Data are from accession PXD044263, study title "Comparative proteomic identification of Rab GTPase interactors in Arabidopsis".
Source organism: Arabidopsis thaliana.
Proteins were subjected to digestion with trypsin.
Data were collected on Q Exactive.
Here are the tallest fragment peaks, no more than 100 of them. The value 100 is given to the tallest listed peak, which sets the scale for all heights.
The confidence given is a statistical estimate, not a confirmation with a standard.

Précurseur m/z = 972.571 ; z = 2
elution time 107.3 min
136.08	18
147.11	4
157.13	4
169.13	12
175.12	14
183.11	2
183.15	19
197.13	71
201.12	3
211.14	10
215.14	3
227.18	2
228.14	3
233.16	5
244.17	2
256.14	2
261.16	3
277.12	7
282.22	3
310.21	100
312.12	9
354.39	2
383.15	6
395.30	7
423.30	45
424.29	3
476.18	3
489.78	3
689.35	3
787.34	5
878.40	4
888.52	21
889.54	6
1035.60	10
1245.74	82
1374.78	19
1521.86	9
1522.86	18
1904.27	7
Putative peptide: [Delta:H(2)C(2)]-LGLLFEPIFPILNLYR (90%)
Mods: an acetaldehyde adduct on the N-terminus
Backbone bonds with an ion: 8 of 15
Residues the ladder does not order: L1-G2, P7-I8, P10-Y15
Annotated peaks: b3 (310.21) | y10 (1245.74) | b2 (197.13) | b4 (423.30) | y7 (888.52) | y11 (1374.78) | PI-CO internal (183.15) | Y immonium (136.08) | y1 (175.12) | a2 (169.13) | y8 (1035.60) | PI internal (211.14) | a4 (395.30) | FE internal (277.12) | LF-CO internal (233.16) | LN internal (228.14) | LF internal (261.16) | a3 (282.22) | LL internal (227.18)